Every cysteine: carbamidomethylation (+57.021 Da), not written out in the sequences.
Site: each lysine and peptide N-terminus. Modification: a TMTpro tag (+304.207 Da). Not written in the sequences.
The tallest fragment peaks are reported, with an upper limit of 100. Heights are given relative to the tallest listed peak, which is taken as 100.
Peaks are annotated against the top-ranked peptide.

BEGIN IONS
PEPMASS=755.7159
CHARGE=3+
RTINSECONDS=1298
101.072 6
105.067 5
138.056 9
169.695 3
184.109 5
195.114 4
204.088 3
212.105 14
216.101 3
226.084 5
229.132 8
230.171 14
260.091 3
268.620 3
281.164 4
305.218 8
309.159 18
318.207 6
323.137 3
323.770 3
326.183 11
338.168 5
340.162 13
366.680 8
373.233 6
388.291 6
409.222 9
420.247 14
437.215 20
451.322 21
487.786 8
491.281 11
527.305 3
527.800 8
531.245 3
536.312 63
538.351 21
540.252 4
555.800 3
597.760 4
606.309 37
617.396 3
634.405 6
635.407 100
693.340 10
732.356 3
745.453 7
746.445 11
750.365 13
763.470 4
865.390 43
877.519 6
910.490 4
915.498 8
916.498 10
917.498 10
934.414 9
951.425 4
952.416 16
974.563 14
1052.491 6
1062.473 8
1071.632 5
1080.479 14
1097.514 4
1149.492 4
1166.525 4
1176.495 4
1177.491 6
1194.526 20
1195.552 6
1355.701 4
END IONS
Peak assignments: 635.407 y3 | 536.312 y7++ | 865.390 b6 | 606.309 b3 | 538.351 y2 | 451.322 y1 | 1194.526 b9 | 437.215 int(QNPP) | 309.159 int(NPP) | 952.416 b7 | 212.105 int(NP) | 420.247 b1 | 1080.479 b8 | 974.563 y6 | 340.162 int(QNP) | 750.365 b5 | 746.445 y4-NH3 | 491.281 b2 | 693.340 b4 | 934.414 b7-H2O | 305.218 tag ion | 527.800 y7-NH3++ | 487.786 y6++ | 1062.473 b8-H2O | 745.453 y4-H2O | 1177.491 b9-NH3 | 1052.491 a8 | 373.233 y4-H2O++ | 101.072 immonium Q | 318.207 y3++ | 877.519 y5 | 184.109 int(NP-CO) | 195.114 int(PP) | 763.470 y4 | 1166.525 a9 | 260.091 int(DSG) | 732.356 b5-H2O | 527.305 y7-H2O++ | 216.101 int(SQ) | 617.396 y3-H2O
First choice: DADSGDSQNPPNQPSK (confidence 99%)
Formula: C81[13C]14H151N23[15N]4O36 | Calculated monoisotopic mass: 2264.1166 Da | Precursor mass error: +4.1 ppm | Intensity explained: 76% | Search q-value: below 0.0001

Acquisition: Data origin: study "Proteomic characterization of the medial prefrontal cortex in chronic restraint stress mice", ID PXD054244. The sample was taken from Mus musculus. Sample conditions: material: medial prefrontal cortex. The digestion used trypsin. Acquisition instrument: Orbitrap Fusion Lumos.